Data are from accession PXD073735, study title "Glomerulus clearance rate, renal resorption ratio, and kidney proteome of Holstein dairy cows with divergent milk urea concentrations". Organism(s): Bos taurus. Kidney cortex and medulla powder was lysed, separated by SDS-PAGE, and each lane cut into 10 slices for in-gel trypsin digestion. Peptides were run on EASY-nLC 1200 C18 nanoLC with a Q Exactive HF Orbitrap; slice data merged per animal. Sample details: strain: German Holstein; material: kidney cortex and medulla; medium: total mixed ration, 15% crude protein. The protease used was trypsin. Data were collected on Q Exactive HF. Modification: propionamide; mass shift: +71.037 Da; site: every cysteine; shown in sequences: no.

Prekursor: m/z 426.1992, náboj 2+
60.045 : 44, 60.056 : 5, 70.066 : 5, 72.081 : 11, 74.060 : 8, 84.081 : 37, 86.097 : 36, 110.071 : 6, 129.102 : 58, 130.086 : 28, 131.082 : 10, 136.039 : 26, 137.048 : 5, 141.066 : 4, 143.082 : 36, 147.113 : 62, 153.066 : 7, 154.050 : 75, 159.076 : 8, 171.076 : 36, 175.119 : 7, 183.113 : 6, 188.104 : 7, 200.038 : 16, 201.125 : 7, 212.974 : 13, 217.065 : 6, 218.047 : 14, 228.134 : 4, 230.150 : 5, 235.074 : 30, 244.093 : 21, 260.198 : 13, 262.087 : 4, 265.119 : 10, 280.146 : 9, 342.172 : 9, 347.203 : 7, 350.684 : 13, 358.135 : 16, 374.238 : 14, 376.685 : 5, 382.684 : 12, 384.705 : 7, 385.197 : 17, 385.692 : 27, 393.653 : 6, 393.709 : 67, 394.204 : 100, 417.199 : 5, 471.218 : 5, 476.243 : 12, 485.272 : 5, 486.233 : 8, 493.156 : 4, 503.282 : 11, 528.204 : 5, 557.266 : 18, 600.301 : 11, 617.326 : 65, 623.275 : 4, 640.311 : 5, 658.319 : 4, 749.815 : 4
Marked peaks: y1 147.113 | y2 260.198 | y3 374.238 | y4 503.282 | y5 617.326 | y6(2+) 382.684 | b2 235.074 | y1-18 129.102 | y1-17 130.086 | y4-18 485.272 | y5-17 600.301 | y6-64(2+) 350.684 | b2-64 171.076 | b2-18 217.065 | b5-64 528.204 | a1 60.045 | prec-64(2+) 394.204 | prec-18(2+) 417.199 | internal-NEN 358.135 | internal-NENL 471.218 | immonium K-17 84.081 | immonium L/I 86.097
Candidate peptides:
1. SM(+15.99)NENLK - almost certain
Modifications: oxidation on M2
Calculated mass: 850.3855 Da
Explained intensity: 53%
Cleavages seen: 6 of 6
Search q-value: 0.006
Protein: Plasminogen receptor with a C-terminal lysine (PLGRKT, F6Q722)
Species: Bos taurus
Measured neutral mass: 850.384 Da
Order not fixed by the main ion series: none